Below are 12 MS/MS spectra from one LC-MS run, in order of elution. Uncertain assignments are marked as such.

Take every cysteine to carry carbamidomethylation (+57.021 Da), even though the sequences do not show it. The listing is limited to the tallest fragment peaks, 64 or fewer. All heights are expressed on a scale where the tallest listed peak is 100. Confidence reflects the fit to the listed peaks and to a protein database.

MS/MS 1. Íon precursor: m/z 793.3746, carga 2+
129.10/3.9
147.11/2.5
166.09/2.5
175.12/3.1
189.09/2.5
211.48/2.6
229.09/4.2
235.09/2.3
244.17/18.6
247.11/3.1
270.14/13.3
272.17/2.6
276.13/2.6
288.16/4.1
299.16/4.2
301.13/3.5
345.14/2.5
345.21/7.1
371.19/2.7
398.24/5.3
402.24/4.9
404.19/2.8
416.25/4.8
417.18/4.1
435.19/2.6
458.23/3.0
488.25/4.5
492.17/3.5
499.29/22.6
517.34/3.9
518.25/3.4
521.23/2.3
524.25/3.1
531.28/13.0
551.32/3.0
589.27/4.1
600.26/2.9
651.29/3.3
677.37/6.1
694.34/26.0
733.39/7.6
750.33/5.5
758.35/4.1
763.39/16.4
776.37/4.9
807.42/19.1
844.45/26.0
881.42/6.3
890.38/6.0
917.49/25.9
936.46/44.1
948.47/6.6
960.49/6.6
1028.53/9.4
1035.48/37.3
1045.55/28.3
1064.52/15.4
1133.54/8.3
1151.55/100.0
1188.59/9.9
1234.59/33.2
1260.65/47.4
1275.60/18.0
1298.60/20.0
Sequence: STVM(ox)SQELYDATPK
Assignment confidence: secure, 99%
Mods: oxidation on M4 | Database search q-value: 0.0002
Peak annotations: 1151.55 (y10), 936.46 (y8), 1234.59 (y11-CH4SO), 694.34 (y6), 1298.60 (y11), 807.42 (y7), 244.17 (y2), 1064.52 (y9), 270.14 (b3-H2O), 531.28 (y5), 1133.54 (y10-H2O), 345.21 (y3), 398.24 (y4-H2O), 416.25 (y4), 288.16 (b3), 417.18 (b4-H2O), 129.10 (y1-H2O), 492.17 (M(ox)SQE internal), 247.11 (VM(ox) internal), 524.25 (y9-NH3 2+), 458.23 (b5-CH4SO), 371.19 (b4-CH4SO), 435.19 (b4), 147.11 (y1), 189.09 (b2), 345.14 (SQE internal), 521.23 (ELYD internal)

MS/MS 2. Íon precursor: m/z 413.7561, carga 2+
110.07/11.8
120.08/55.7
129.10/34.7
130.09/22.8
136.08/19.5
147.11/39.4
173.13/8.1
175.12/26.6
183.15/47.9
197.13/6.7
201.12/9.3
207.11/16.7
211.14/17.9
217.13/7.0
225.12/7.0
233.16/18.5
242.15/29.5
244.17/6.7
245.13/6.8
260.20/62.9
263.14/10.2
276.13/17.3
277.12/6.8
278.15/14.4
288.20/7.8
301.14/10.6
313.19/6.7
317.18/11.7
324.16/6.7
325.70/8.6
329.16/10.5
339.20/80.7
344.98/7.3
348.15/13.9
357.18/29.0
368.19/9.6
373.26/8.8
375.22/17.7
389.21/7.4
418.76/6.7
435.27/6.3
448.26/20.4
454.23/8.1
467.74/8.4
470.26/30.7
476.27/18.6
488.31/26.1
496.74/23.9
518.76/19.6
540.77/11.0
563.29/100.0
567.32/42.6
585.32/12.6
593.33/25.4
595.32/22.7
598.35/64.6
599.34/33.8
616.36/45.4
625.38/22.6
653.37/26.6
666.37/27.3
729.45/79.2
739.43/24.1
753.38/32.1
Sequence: PLQLDIK
Assignment confidence: secure, 98%
Mods: none | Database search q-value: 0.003
Peak annotations: 729.45 (y6), 260.20 (y2), 183.15 (a2), 616.36 (y5), 567.32 (b5), 147.11 (y1), 129.10 (y1-H2O), 599.34 (y5-NH3), 470.26 (LQLD internal), 357.18 (QLD internal), 488.31 (y4), 130.09 (y1-NH3), 211.14 (b2), 375.22 (y3)

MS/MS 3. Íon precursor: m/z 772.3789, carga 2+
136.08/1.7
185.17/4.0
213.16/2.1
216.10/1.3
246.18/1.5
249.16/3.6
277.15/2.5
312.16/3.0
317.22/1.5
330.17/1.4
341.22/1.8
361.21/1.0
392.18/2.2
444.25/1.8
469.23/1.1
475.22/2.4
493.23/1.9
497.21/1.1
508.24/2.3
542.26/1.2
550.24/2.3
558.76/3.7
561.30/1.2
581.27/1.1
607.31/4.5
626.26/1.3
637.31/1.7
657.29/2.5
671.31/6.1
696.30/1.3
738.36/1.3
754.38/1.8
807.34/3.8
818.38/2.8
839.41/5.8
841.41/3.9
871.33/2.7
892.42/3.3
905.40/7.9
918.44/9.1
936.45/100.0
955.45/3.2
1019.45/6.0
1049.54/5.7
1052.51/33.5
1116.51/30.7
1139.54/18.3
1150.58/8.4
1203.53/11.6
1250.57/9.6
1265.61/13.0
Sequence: LVQSPNSFYM(ox)DVK
Assignment confidence: secure, 99%
Mods: oxidation on M10 | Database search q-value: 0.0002
Peak annotations: 1052.51 (y9-CH4SO), 1116.51 (y9), 1139.54 (y10-CH4SO), 1203.53 (y10), 905.40 (y7), 671.31 (y5), 1019.45 (y8), 607.31 (y5-CH4SO), 185.17 (a2), 841.41 (y7-CH4SO), 558.76 (y9 2+), 955.45 (y8-CH4SO), 818.38 (y6), 657.29 (y11-H2O 2+), 550.24 (y9-NH3 2+), 508.24 (y4), 213.16 (b2), 341.22 (b3), 754.38 (y6-CH4SO), 136.08 (immonium Y), 246.18 (y2), 361.21 (y3)

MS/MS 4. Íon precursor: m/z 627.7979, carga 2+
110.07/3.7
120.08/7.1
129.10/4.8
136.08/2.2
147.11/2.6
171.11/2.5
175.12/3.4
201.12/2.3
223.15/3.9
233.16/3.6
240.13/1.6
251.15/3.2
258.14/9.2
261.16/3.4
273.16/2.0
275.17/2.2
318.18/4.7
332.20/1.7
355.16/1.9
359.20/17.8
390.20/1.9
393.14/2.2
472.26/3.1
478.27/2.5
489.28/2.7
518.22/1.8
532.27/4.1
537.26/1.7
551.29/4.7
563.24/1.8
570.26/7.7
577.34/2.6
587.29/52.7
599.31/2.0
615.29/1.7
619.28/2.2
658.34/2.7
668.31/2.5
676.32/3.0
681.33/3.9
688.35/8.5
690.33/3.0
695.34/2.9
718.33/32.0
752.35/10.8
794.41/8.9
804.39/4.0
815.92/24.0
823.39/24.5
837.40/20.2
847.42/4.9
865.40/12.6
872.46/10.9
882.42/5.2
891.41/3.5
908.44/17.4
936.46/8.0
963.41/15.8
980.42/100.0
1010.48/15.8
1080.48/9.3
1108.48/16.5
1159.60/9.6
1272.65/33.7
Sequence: RAPFDMFDQK
Assignment confidence: secure, 99%
Mods: none | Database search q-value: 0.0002
Peak annotations: 980.42 (b8), 587.29 (b5), 718.33 (b6), 837.40 (a7), 1108.48 (b9), 963.41 (b8-NH3), 865.40 (b7), 1080.48 (y9-H2O), 258.14 (y2-NH3), 570.26 (b5-NH3), 120.08 (immonium F), 129.10 (y1-H2O), 472.26 (b4), 147.11 (y1), 668.31 (y5), 275.17 (y2), 619.28 (parent-NH3 2+), 390.20 (y3), 537.26 (y4)

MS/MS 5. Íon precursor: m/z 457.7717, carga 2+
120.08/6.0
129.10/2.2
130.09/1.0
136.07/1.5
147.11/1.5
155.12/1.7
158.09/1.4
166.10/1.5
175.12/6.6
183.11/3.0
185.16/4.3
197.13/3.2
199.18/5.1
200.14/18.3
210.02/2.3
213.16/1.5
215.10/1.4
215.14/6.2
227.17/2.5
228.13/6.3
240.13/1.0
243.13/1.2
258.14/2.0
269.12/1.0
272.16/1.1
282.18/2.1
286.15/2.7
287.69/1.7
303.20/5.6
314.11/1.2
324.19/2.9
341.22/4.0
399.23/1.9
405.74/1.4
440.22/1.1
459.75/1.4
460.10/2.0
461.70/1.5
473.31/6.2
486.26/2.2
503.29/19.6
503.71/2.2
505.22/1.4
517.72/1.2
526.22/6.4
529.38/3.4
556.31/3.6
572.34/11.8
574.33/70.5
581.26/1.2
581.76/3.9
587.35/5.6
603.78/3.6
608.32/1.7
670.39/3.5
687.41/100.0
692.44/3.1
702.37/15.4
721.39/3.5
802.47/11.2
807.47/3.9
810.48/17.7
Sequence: NLLASLGAR
Assignment confidence: favoured, 80%
Peak annotations: 687.41 (y7), 574.33 (y6), 503.29 (y5), 200.14 (a2), 175.12 (y1), 228.13 (b2), 199.18 (LL-CO internal), 341.22 (b3), 556.31 (y6-H2O), 324.19 (b3-NH3), 286.15 (y3-NH3), 227.17 (LL internal), 486.26 (y5-NH3), 258.14 (SLG internal), 399.23 (y4-NH3), 158.09 (y1-NH3), 272.16 (LAS internal), 240.13 (SLG-H2O internal)

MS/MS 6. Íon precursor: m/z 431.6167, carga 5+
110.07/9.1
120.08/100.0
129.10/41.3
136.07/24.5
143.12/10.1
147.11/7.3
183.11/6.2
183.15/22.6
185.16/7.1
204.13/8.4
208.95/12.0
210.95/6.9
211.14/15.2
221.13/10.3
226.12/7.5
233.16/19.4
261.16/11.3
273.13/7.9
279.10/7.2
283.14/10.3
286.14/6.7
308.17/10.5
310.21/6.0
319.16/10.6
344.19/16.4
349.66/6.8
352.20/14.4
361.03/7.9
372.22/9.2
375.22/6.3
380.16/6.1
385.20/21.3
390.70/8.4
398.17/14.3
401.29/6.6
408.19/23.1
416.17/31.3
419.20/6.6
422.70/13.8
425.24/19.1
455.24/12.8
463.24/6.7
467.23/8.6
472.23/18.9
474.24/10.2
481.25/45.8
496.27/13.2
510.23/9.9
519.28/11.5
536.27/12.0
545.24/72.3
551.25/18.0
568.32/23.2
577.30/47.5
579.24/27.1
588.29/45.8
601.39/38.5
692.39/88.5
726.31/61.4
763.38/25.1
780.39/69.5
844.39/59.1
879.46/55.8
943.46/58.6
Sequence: FGDKDYFKPLVDAIHNM(ox)K
Assignment confidence: probable, 90%
Mods: oxidation on M17 | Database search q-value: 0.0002
Peak annotations: 120.08 (immonium F), 545.24 (y4), 780.39 (y7-CH4SO), 726.31 (b6), 844.39 (y7), 943.46 (y8), 879.46 (y8-CH4SO), 577.30 (y10 2+), 481.25 (y4-CH4SO), 129.10 (y1-H2O), 416.17 (GDKD internal), 136.07 (immonium Y), 408.19 (y3), 385.20 (y10 3+), 425.24 (PLVD internal), 472.23 (y8 2+), 344.19 (y3-CH4SO), 422.70 (y7 2+), 496.27 (PLVDA internal), 110.07 (immonium H), 390.70 (y7-CH4SO 2+), 273.13 (y4 2+), 147.11 (y1), 286.14 (VDA internal), 310.21 (PLV internal)

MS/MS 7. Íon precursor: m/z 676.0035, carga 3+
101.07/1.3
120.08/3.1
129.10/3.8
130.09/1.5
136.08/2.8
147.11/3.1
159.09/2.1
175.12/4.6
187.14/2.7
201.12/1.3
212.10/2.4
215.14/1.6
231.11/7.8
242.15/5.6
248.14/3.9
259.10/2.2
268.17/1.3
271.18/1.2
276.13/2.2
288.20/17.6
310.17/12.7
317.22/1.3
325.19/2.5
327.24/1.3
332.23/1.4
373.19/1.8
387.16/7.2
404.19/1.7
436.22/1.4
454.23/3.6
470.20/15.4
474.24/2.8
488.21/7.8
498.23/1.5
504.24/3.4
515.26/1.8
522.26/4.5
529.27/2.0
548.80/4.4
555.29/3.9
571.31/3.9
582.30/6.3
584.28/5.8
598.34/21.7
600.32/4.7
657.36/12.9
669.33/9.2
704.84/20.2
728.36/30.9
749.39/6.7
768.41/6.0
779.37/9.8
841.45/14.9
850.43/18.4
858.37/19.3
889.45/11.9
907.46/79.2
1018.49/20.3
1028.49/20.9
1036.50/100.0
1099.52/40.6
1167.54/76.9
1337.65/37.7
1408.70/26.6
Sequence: QFQTIAGLMEGTARPDYK
Assignment confidence: secure, 99%
Mods: none | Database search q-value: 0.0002
Peak annotations: 1036.50 (y9), 907.46 (y8), 1167.54 (y10), 1337.65 (y12), 728.36 (b7-H2O), 1408.70 (y13), 1018.49 (y9-H2O), 704.84 (y13 2+), 850.43 (y7), 841.45 (b8-H2O), 310.17 (y2), 889.45 (y8-H2O), 669.33 (y12 2+), 488.21 (b4-NH3), 387.16 (b3-NH3), 749.39 (y6), 584.28 (y10 2+), 242.15 (IAG internal), 522.26 (y4), 248.14 (a2), 129.10 (y1-H2O), 454.23 (y8 2+), 504.24 (y4-H2O), 147.11 (y1), 120.08 (immonium F), 136.08 (immonium Y), 187.14 (TI-CO internal), 276.13 (b2), 259.10 (b2-NH3), 373.19 (AGLM internal), 404.19 (b3), 215.14 (TI internal), 130.09 (y1-NH3), 101.07 (a1)

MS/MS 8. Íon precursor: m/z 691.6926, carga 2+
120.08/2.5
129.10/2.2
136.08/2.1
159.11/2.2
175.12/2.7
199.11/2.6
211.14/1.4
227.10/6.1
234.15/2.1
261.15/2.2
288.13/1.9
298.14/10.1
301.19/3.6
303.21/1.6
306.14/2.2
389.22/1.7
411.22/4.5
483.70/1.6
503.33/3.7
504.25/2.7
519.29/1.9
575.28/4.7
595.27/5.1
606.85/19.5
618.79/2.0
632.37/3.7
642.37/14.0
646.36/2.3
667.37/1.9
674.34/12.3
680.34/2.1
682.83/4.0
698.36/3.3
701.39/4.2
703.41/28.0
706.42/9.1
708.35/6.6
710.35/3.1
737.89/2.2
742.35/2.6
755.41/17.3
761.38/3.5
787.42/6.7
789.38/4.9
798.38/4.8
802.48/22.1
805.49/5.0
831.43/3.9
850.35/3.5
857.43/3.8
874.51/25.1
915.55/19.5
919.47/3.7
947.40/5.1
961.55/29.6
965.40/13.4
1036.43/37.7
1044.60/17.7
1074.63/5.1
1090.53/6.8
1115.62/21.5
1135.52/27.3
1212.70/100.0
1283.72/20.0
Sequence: unassigned

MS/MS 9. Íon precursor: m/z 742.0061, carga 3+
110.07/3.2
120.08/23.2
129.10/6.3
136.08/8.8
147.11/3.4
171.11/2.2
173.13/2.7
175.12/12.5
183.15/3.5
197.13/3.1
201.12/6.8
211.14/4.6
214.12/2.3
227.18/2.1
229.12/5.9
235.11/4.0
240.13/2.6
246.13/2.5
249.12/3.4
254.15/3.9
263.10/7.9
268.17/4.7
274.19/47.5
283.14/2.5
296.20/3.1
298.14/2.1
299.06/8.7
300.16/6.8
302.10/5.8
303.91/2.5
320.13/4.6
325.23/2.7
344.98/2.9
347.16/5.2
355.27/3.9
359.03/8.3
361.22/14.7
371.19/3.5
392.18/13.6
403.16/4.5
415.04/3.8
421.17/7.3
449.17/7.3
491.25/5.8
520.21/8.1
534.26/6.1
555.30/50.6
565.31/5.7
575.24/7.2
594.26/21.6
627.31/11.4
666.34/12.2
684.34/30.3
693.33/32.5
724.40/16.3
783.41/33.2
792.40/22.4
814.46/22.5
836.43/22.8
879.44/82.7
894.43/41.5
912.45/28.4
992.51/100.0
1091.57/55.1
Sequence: none found

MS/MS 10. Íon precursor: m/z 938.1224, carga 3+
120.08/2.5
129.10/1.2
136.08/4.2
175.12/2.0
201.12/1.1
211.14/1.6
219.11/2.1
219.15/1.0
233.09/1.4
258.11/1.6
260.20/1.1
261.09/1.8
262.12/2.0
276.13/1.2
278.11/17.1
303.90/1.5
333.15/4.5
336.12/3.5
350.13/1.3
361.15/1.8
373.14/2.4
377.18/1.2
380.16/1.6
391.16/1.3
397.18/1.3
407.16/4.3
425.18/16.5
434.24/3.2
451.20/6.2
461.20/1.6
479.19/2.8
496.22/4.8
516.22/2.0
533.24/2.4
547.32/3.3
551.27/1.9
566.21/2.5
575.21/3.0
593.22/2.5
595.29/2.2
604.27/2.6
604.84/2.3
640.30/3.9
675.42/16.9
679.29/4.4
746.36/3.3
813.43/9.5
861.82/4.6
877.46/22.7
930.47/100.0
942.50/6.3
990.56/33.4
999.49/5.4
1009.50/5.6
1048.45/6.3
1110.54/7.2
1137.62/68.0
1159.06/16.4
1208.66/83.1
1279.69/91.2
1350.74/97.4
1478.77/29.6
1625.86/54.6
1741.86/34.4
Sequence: no reliable match

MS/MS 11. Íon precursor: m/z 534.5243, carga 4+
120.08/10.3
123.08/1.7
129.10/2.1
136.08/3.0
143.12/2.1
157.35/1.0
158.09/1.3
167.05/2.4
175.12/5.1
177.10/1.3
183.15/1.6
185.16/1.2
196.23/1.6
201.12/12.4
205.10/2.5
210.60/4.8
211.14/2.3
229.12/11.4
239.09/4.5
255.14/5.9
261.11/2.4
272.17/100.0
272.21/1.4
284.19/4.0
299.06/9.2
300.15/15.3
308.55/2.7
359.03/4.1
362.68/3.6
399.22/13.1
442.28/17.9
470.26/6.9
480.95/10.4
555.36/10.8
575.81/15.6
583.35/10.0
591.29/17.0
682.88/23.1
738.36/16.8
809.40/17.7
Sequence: DLAVIAINSADTAAAFGFDPR
Assignment confidence: probable, 90%
Mods: none | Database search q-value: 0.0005
Peak annotations: 272.17 (y2), 809.40 (y7), 591.29 (y5), 738.36 (y6), 300.15 (b3), 399.22 (b4), 201.12 (a2), 229.12 (b2), 120.08 (immonium F), 583.35 (b6), 255.14 (y2-NH3), 175.12 (y1), 205.10 (FG internal), 177.10 (FG-CO internal), 158.09 (y1-NH3)

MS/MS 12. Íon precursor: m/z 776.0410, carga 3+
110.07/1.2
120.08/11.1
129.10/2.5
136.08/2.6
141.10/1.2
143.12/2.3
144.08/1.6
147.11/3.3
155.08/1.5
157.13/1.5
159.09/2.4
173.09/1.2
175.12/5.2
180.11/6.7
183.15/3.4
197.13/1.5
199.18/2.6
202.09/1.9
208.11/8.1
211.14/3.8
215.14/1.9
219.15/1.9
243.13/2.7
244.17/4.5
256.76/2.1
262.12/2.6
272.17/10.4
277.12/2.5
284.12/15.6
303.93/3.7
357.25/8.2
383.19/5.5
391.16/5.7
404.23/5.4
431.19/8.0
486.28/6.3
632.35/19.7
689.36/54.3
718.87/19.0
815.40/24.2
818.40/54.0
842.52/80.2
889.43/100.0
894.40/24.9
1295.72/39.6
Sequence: ELFENNFPADFIAEGLDQTR
Assignment confidence: probable, 90%
Mods: none | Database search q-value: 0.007
Peak annotations: 889.43 (y8), 689.36 (y6), 818.40 (y7), 894.40 (b7), 284.12 (PAD internal), 120.08 (immonium F), 391.16 (FEN internal), 404.23 (y3), 175.12 (y1), 243.13 (b2), 277.12 (FE internal), 215.14 (a2)

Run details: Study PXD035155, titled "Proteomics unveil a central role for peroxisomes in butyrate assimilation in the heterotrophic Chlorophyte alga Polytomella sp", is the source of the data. The sample derives from Polytomella sp. SAG 198.80. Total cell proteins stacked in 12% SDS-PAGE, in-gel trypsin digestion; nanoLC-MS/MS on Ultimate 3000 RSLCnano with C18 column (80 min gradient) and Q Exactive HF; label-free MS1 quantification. The sample: strain: SAG 198.80; material: cells; medium: HAP medium with acetate (1 gC/L); time: exponential growth phase. Enzyme used for proteolysis: trypsin. Measured on Q Exactive HF.